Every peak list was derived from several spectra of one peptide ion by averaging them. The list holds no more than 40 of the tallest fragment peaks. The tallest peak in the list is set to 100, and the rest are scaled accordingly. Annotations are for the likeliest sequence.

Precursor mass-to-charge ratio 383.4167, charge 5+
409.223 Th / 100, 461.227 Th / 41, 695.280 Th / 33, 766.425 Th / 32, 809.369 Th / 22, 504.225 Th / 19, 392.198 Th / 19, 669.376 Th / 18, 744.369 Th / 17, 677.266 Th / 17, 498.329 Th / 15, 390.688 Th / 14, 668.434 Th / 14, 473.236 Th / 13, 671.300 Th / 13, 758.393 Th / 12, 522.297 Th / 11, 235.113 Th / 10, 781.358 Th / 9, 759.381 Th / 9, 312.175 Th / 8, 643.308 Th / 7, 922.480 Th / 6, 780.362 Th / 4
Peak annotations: y2+ 312.18; y3+ 409.22; y4+ 522.30; y5+ 669.38; y6+ 766.43; b7++ 461.23; y3-NH3+ 392.20; int(PH) 235.11
Likeliest peptide: ILYHQEHLIPFIPHR
Certainty: 90%
PTMs: none; Matched intensity: 52%; Bonds covered: 6 of 14; Stretches of unproven order: I1-H7, H14-R15

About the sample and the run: Organism(s): Zea mays. Spectra were acquired by CID fragmentation.